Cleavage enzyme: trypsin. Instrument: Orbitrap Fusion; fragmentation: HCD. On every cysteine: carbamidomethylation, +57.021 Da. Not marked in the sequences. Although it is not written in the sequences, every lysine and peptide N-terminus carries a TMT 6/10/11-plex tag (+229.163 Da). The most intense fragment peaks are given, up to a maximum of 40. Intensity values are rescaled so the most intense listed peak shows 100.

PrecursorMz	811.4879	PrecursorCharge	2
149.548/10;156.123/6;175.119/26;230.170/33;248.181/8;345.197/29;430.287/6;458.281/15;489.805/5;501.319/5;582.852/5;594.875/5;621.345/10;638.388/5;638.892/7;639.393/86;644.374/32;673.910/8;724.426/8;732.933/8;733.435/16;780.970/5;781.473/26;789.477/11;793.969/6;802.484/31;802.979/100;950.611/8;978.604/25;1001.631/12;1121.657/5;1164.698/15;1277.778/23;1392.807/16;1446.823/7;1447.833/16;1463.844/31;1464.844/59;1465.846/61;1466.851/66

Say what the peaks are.
* 175.119 = y1
* 644.374 = y6
* 1001.631 = y7
* 501.319 = y7++
* 1164.698 = y8
* 582.852 = y8++
* 1277.778 = y9
* 639.393 = y9++
* 345.197 = b1
* 458.281 = b2
* 621.345 = b3
* 978.604 = b4
* 594.875 = b6++
* 638.388 = b7++
* 673.910 = b8++
* 724.426 = b9++
* 430.287 = a2
* 950.611 = a4
* 802.484 = p-H2O++
* 802.979 = p-NH3++
* 230.170 = intact tag
* 638.892 = b7++ isotope

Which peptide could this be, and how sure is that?
DLYKPLSATR (confidence 99%)

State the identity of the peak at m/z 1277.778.
The peak at m/z 1277.778 is the ion y9, which here means the last 9 residues (LYKPLSATR), charge 1+.